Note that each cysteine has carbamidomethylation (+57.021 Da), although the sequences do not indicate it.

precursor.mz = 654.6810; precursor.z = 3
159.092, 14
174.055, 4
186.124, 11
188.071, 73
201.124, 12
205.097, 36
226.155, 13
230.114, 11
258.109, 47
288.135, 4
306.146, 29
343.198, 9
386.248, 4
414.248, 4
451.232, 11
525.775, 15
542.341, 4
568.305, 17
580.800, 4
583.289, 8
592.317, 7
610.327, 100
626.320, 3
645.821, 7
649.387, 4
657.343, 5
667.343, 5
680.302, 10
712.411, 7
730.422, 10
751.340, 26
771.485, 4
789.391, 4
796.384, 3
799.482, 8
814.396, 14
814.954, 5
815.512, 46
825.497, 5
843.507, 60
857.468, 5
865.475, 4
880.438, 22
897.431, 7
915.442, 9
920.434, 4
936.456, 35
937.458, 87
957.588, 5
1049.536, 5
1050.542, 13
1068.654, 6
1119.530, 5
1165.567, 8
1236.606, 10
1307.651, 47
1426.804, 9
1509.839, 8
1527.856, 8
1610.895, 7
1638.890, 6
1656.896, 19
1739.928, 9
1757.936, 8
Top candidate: KREKSTIPKAGTETETW - 0.99
Theoretical neutral mass: 1961.0218 Da
Explained intensity: 32%
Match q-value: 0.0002
Source protein: Probable holocytochrome-c-type synthase (cchl-1, P53703)
Position in protein: 91-107
Protein's organism: Caenorhabditis elegans
Neutral mass: 1961.021 Da
Specificity: one end was not made by the enzyme
Stretches of unproven order: K1-E3, P8-K9, A10-T12
Ion assignments:
159.092, 14 [W immonium]
174.055, 4 [n/a]
186.124, 11 [n/a]
188.071, 73 [n/a]
201.124, 12 [n/a]
205.097, 36 [y_1]
226.155, 13 [n/a]
230.114, 11 [int(AGT)]
258.109, 47 [n/a]
288.135, 4 [y_2-H2O]
306.146, 29 [y_2]
343.198, 9 [n/a]
386.248, 4 [a_3]
414.248, 4 [b_3]
451.232, 11 [n/a]
525.775, 15 [n/a]
542.341, 4 [b_4]
568.305, 17 [n/a]
580.800, 4 [n/a]
583.289, 8 [n/a]
592.317, 7 [n/a]
610.327, 100 [n/a]
626.320, 3 [n/a]
645.821, 7 [n/a]
649.387, 4 [b_12^2+]
657.343, 5 [n/a]
667.343, 5 [y_12^2+]
680.302, 10 [n/a]
712.411, 7 [b_6-H2O]
730.422, 10 [b_6]
751.340, 26 [n/a]
771.485, 4 [n/a]
789.391, 4 [n/a]
796.384, 3 [n/a]
799.482, 8 [n/a]
814.396, 14 [n/a]
814.954, 5 [n/a]
815.512, 46 [a_7]
825.497, 5 [b_7-H2O]
843.507, 60 [b_7]
857.468, 5 [n/a]
865.475, 4 [n/a]
880.438, 22 [n/a]
897.431, 7 [n/a]
915.442, 9 [n/a]
920.434, 4 [n/a]
936.456, 35 [n/a]
937.458, 87 [n/a]
957.588, 5 [n/a]
1049.536, 5 [n/a]
1050.542, 13 [n/a]
1068.654, 6 [b_9]
1119.530, 5 [y_10]
1165.567, 8 [n/a]
1236.606, 10 [n/a]
1307.651, 47 [n/a]
1426.804, 9 [b_13]
1509.839, 8 [b_14-H2O]
1527.856, 8 [b_14]
1610.895, 7 [n/a]
1638.890, 6 [b_15-H2O]
1656.896, 19 [b_15]
1739.928, 9 [b_16-H2O]
1757.936, 8 [b_16]

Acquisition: organism=Caenorhabditis elegans. Experimental condition: strain: syp-4::ha(ie29); gfp::cosa-1(meIs8); genotype: HA-tagged SYP-4, GFP-tagged COSA-1; material: meiotic nuclei from germline; time: young adult (48 hours after L1); medium: peptone-enriched nematode growth medium with E. coli OP50; treatment: bait: anti-HA antibody (SYP-4::HA); extract: anti-HA immunoprecipitation, in-gel digestion. Protein digestion was performed with chymotrypsin.